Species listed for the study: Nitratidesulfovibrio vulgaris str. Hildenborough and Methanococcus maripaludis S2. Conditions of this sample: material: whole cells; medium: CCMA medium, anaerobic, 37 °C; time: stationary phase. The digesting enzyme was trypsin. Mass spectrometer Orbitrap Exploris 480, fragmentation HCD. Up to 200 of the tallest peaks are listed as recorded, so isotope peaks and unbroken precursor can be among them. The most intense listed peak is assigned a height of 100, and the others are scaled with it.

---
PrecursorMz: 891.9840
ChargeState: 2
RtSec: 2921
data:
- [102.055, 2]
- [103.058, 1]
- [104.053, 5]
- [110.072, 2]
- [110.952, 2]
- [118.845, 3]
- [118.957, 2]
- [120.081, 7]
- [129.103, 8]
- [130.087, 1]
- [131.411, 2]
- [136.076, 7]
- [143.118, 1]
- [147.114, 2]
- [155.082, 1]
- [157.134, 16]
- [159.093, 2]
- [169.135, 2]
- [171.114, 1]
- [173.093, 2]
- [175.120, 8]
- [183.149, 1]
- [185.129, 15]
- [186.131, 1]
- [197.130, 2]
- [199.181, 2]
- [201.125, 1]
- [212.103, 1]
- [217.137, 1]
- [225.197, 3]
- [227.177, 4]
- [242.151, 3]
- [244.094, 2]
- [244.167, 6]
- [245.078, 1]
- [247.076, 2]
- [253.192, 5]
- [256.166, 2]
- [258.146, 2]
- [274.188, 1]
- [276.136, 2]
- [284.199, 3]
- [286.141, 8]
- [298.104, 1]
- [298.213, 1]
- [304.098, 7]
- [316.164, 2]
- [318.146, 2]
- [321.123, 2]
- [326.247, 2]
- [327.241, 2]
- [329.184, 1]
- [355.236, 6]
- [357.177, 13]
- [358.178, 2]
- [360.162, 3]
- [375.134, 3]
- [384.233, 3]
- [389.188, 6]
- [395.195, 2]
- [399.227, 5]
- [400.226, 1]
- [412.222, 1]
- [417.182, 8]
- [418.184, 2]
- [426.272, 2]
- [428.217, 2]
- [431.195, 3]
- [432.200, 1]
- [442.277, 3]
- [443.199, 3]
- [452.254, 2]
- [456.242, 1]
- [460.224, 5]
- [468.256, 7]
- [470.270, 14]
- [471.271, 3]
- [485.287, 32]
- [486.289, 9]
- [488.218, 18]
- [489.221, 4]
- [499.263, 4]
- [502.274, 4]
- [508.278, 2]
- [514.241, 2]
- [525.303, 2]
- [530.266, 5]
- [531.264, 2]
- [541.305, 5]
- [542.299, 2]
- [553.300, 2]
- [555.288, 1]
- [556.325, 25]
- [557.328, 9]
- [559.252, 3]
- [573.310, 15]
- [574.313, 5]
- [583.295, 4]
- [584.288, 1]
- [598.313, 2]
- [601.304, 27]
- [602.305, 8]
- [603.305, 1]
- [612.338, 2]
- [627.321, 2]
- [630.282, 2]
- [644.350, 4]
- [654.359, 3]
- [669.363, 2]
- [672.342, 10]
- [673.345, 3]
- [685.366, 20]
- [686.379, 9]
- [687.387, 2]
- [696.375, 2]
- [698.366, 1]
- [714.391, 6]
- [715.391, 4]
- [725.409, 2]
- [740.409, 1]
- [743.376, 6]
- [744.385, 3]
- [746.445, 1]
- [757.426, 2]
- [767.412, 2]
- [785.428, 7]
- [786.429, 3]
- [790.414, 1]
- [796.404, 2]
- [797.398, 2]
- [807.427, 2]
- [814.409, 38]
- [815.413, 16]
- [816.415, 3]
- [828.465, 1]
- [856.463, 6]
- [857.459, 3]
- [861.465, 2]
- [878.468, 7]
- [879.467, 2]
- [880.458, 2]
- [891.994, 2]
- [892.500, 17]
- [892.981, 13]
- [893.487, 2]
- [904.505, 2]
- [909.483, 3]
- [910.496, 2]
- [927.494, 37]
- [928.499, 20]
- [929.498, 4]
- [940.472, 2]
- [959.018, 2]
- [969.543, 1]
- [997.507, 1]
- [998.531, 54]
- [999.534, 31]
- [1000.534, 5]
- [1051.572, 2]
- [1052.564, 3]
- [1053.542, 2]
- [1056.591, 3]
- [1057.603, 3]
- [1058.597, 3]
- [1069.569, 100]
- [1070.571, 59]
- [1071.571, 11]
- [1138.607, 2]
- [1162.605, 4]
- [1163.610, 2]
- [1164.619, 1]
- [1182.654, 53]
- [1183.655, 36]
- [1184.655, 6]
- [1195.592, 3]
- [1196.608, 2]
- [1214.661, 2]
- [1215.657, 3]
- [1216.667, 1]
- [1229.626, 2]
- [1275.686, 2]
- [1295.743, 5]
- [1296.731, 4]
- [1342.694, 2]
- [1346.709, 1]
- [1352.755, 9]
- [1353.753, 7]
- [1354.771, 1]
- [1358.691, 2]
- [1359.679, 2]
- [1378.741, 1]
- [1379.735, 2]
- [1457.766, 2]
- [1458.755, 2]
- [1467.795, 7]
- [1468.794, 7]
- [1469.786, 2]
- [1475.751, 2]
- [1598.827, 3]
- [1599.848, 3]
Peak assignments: 175.12 [y(1) +R], 274.19 [y(2) +V], 485.29 [y(4) +PN], 556.33 [y(5) +A], 685.37 [y(6) +E], 814.41 [y(7) +E], 927.49 [y(8) +I], 998.53 [y(9) +A], 1069.57 [y(10) +A], 1182.65 [y(11) +I], 1295.74 [y(12) +L], 1352.76 [y(13) +G], 1467.80 [y(14) +D], 1598.83 [y(15) +M], 185.13 [b(2) +AI], 431.20 [b(4) +MD], 488.22 [b(5) +G], 601.30 [b(6) +L], 714.39 [b(7) +I], 785.43 [b(8) +A], 856.46 [b(9) +A], 969.54 [b(10) +I], 468.26 [y(4)-NH3], 796.40 [y(7)-H2O], 909.48 [y(8)-H2O], 583.30 [b(6)-H2O], 696.38 [b(7)-H2O], 767.41 [b(8)-H2O], 157.13 [a(2)], 460.22 [a(5)], 573.31 [a(6)], 757.43 [a(8)], 828.47 [a(9)], 143.12 [int. GL-CO], 171.11 [int. GL], 199.18 [int. LI-CO], 212.10 [int. PN], 227.18 [int. LI], 247.08 [int. MD], 256.17 [int. IAA], 284.20 [int. GLI], 286.14 [int. DGL], 298.21 [int. LIA], 304.10 [int. MDG], 355.24 [int. GLIA], 360.16 [int. IMD], 399.23 [int. DGLI], 417.18 [int. IMDG], 102.06 [imm E], 104.05 [imm M], 186.13 [b(2) M+1], 400.23 [int. DGLI M+1], 418.18 [int. IMDG M+1], 432.20 [b(4) M+1], 486.29 [y(4) M+1], 489.22 [b(5) M+1], 557.33 [y(5) M+1], 574.31 [a(6) M+1], 602.31 [b(6) M+1], 603.31 [b(6) M+2], 715.39 [b(7) M+1], 786.43 [b(8) M+1], 815.41 [y(7) M+1], 816.42 [y(7) M+2], 857.46 [b(9) M+1], 928.50 [y(8) M+1], 929.50 [y(8) M+2], 999.53 [y(9) M+1], 1000.53 [y(9) M+2], 1070.57 [y(10) M+1], 1071.57 [y(10) M+2], 1183.66 [y(11) M+1], 1184.66 [y(11) M+2], 1353.75 [y(13) M+1], 1468.79 [y(14) M+1], 1469.79 [y(14) M+2]
Match: AIMDGLIAAIEEAPNVR
Reliability: 99%
Mods: none; Formula: C77H131N21O25S; Calculated monoisotopic mass: 1781.9346 Da; Precursor error: +10.6 ppm; Matched intensity: 70%; Cleavages seen: 14 of 16; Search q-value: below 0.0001; From protein: L-aspartate oxidase (nadB, Q72B29); Location: 139-155; Protein's organism: Nitratidesulfovibrio vulgaris; Observed mass: 1781.953 Da; Order not fixed by the main ion series: A1-I2, P14-N15